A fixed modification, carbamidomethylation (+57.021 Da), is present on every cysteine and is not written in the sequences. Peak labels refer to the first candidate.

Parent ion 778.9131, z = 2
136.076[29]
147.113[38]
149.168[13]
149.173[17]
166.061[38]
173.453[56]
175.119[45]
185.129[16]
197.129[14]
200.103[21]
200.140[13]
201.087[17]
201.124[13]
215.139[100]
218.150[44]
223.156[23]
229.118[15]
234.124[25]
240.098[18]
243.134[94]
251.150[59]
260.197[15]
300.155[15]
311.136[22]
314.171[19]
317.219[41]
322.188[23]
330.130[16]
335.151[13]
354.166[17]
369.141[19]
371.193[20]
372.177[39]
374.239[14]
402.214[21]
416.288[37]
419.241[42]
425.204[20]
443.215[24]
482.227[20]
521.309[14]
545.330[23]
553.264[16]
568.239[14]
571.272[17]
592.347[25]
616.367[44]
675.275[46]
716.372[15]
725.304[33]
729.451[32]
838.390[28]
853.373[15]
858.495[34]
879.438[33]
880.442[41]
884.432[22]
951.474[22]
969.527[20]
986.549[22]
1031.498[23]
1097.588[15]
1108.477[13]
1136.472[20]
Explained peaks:
147.113 → y1 +K
218.150 → y2 +A
317.219 → y3 +V
416.288 → y4 +V
545.330 → y5 +E
616.367 → y6 +A
729.451 → y7 +L
858.495 → y8 +E
986.549 → y9 +Q
243.134 → b2 +LE
372.177 → b3 +E
443.215 → b4 +A
571.272 → b5 +Q
200.140 → y2-H2O
201.124 → y2-NH3
969.527 → y9-NH3
1097.588 → y10-NH3
354.166 → b3-H2O
425.204 → b4-H2O
553.264 → b5-H2O
215.139 → a2
300.155 → internal-AEV
314.171 → internal-ELA
330.130 → internal-EEA
371.193 → internal-QEL
Call: LEEAQQELAEVVAK
Confidence: near certain, 99%
Modified residues: none
Chemical formula: C67H113N17O25
Calculated mass: 1555.8094 Da
Precursor error: +1.5 ppm
Taxon: Fusobacterium nucleatum
Measured neutral mass: 1555.812 Da

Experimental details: Sample source (organism): Fusobacterium nucleatum subsp. nucleatum ATCC 23726. The sample: strain: ATCC 23726; material: cells; genome: NZ_CP028109.1. Digestion enzyme: trypsin. Spectra were acquired by HCD fragmentation; the instrument was Orbitrap Fusion.